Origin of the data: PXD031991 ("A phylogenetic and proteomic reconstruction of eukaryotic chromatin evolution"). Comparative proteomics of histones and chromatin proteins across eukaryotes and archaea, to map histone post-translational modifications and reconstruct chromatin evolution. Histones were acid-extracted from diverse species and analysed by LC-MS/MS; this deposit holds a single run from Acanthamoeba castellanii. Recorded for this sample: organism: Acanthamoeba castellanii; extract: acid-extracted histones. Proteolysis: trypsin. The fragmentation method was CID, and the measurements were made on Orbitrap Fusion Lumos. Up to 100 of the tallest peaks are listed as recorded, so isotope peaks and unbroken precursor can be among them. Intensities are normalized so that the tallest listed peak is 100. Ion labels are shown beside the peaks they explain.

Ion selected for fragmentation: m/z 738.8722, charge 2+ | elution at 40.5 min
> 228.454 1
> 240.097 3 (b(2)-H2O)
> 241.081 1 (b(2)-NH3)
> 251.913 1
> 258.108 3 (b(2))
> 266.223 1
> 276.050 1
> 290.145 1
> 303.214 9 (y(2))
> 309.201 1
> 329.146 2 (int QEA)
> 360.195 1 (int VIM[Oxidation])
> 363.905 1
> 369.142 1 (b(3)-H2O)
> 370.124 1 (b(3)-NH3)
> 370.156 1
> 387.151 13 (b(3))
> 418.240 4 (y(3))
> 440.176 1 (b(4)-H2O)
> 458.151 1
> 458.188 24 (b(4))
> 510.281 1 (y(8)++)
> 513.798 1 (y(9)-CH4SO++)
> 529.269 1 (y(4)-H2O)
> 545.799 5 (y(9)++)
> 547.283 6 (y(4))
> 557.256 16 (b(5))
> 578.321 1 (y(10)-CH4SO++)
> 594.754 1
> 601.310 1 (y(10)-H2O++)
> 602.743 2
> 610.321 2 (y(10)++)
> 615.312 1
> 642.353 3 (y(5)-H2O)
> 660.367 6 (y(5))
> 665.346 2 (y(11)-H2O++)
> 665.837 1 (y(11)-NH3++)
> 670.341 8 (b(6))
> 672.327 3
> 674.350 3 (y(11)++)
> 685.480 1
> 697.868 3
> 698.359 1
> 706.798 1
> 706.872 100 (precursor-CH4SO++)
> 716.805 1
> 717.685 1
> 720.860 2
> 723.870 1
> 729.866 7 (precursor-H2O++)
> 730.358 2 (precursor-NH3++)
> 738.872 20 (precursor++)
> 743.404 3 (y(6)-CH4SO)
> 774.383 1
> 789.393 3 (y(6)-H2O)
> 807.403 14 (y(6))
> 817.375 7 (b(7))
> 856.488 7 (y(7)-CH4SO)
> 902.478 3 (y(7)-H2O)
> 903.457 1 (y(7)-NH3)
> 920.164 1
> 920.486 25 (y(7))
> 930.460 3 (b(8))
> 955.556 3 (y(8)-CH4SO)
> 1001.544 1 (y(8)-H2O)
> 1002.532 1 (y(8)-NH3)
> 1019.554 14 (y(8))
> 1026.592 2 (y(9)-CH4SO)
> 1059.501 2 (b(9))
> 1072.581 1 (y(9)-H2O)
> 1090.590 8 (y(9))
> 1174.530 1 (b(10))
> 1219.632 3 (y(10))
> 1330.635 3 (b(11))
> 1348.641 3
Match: [Acetyl]-SQEAVIM[Oxidation]IEDRK, probability 99%
Elemental formula: C61H105N17O23S; Cleavages seen: 11 of 11; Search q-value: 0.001; Order not shown by the fragments: none